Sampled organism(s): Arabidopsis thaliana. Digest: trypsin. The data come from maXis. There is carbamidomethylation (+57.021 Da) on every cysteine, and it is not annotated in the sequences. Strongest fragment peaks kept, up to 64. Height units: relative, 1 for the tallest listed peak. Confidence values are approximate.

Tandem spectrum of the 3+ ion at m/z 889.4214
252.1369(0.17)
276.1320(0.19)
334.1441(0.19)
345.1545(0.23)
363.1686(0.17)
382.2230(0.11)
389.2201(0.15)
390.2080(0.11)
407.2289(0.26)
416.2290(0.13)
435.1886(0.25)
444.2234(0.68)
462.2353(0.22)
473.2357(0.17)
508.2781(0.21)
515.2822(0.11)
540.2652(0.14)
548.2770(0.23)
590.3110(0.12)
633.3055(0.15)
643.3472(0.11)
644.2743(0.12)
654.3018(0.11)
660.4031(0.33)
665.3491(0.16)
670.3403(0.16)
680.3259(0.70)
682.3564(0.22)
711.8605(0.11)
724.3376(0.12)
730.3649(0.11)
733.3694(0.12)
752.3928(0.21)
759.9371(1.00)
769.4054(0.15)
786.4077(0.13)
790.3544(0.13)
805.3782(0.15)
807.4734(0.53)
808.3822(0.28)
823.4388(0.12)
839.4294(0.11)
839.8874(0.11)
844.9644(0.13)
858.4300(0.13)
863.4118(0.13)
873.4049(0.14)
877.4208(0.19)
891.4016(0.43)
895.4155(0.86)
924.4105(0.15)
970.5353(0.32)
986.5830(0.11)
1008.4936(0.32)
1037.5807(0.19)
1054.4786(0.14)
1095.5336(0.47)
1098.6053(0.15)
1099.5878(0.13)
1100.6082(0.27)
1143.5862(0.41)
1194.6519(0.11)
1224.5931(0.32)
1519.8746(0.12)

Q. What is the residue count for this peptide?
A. The peptide has 23 residues.

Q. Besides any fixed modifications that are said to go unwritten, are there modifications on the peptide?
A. No, none to report.

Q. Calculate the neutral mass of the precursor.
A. Mass (neutral) 2665.242 Da, computed as (m/z − 1.00728) × 3.

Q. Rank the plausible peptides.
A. GFETLDEVYFQLESLSQGDTPYK (confidence 99%)

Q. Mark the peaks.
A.
mz,ion
895.42,y8
680.33,y6
1095.53,y10
891.40,b8
1224.59,y11
1008.49,y9
808.38,y7
407.23,y3
435.19,b4
548.28,b5
508.28,y4
334.14,b3
877.42,y8-H2O
389.22,y3-H2O
873.40,b8-H2O
1054.48,b9
863.41,a8
733.37,y13++
390.21,y3-NH3

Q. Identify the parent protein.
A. Pentatricopeptide repeat-containing protein At1g26460, mitochondrial (At1g26460, Q9FZD1), residues 445 to 467 (other genes whose proteins hold it: 3).